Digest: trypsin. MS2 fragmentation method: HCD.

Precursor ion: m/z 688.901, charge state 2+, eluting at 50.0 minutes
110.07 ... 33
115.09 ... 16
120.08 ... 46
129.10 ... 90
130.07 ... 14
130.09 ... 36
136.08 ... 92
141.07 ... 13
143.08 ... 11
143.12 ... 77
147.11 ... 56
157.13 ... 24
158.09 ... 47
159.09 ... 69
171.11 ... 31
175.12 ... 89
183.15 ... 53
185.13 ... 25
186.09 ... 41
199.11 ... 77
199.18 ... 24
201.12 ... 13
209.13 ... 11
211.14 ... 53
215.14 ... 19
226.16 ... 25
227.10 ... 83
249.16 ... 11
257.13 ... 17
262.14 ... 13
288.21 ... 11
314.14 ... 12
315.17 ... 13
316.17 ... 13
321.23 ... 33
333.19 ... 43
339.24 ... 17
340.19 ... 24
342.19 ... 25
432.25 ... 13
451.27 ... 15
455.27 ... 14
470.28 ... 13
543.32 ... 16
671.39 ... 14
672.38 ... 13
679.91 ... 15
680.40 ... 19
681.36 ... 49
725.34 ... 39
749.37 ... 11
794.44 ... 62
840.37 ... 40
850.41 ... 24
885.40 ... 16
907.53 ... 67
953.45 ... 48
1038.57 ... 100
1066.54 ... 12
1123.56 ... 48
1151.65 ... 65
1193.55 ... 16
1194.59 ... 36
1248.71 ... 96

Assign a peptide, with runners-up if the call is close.
* KPLMLITEYLR: very high, 99%

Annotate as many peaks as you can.
136.08 Imm-Y; 158.09 y1-NH3; 175.12 y1; 209.13 b2-NH3; 226.16 b2; 288.21 y2; 321.23 b3-H2O; 339.24 b3; 342.19 int. PLM; 451.27 y3; 455.27 int. PLML; 470.28 b4; 679.91 parent-H2O²⁺; 680.40 parent-H2O²⁺ isotope; 681.36 y5; 794.44 y6; 907.53 y7; 1038.57 y8; 1151.65 y9; 1248.71 y10

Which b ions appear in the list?
b2, b3 and b4.

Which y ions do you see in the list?
y1, y2, y3, y5, y6, y7, y8, y9 and y10.

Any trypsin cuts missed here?
Missed sites: 0.